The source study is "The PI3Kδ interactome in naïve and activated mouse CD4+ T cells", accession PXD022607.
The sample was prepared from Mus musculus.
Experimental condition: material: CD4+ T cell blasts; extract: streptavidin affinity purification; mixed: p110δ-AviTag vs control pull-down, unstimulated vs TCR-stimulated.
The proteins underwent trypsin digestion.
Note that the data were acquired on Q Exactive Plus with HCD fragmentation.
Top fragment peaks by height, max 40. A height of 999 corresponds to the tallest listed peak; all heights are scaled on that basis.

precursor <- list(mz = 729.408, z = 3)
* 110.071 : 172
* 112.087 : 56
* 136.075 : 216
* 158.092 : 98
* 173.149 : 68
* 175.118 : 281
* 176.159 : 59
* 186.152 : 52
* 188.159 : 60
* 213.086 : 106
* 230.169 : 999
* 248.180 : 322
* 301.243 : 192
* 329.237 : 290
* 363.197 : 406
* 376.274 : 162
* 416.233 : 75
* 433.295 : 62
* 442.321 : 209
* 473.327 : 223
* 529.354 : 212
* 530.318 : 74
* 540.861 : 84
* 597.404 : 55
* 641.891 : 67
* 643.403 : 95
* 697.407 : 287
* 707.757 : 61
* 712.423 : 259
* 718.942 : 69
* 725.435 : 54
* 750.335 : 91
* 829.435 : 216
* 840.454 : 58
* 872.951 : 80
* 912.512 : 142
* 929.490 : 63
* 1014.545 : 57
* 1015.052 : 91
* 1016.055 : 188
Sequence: (+229.16)-VLSPPK(+229.16)LNEANSDTSR
Probability correct: 0.99
Modified residues: a TMT 6/10/11-plex tag on the N-terminus and a TMT 6/10/11-plex tag on K6 | Intensity explained: 55% | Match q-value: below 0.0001 | From protein: Ran-binding protein 3 (Ranbp3, Q9CT10) | Species: Mus musculus | Measured neutral mass: 2185.202 Da | Order not fixed by the main ion series: P4-K6, N8-E9, A10-D13, T14-S15
Fragment matches: {"175.118": "y1", "363.197": "y3", "750.335": "y7", "829.435": "y13++", "872.951": "y14++", "929.490": "y15++", "329.237": "b1", "442.321": "b2", "529.354": "b3", "540.861": "b6++", "597.404": "b7++", "718.942": "b9++", "912.512": "b13++", "158.092": "y1-NH3", "301.243": "a1", "112.087": "immonium R-NH3", "230.169": "intact tag"}